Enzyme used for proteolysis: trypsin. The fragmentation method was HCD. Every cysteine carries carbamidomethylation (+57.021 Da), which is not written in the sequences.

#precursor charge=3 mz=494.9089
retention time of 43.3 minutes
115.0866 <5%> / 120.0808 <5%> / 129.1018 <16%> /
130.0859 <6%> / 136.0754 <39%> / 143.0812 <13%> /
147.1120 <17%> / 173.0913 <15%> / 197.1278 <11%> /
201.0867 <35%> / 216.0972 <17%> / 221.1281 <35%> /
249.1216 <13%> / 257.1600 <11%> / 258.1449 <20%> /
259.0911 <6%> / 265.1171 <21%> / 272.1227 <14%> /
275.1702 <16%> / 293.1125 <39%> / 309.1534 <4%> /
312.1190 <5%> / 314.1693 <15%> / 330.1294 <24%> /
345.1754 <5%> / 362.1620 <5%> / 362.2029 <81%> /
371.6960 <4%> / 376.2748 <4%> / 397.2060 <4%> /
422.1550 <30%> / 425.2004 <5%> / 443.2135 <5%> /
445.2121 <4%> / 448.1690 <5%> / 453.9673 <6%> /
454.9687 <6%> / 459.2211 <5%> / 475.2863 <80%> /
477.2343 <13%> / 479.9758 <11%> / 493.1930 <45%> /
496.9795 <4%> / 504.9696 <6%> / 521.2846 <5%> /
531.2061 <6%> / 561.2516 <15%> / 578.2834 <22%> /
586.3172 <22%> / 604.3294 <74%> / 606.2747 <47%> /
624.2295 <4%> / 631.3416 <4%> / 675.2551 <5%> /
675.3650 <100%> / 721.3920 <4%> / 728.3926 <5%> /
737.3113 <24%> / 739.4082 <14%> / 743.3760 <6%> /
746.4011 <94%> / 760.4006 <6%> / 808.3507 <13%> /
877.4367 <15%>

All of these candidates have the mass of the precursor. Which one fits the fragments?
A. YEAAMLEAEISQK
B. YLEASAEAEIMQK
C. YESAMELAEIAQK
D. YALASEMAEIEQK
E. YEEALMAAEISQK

YEEALMAAEISQK, option E.

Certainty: secure, 99%
Peak identities: 675.3650 = y6 | 746.4011 = y7 | 362.2029 = y3 | 475.2863 = y4 | 604.3294 = y5 | 606.2747 = b5 | 493.1930 = b4 | 293.1125 = b2 | 136.0754 = immonium Y | 201.0867 = int(EA) | 422.1550 = b3 | 330.1294 = int(EEA) | 737.3113 = b6 | 578.2834 = a5 | 586.3172 = y5-H2O | 265.1171 = a2 | 258.1449 = y2-NH3 | 147.1120 = y1 | 216.0972 = int(SQ) | 275.1702 = y2 | 129.1018 = y1-H2O | 877.4367 = y8 | 314.1693 = int(EAL) | 173.0913 = y3-NH3²⁺ | 272.1227 = int(AAE) | 808.3507 = b7 | 143.0812 = int(AA) | 257.1600 = y2-H2O | 259.0911 = int(EE) | 130.0859 = y1-NH3 | 443.2135 = int(EEAL) | 312.1190 = int(EEA-H2O) | 728.3926 = y7-H2O | 115.0866 = int(AA-CO) | 345.1754 = y3-NH3 | 445.2121 = int(EALM)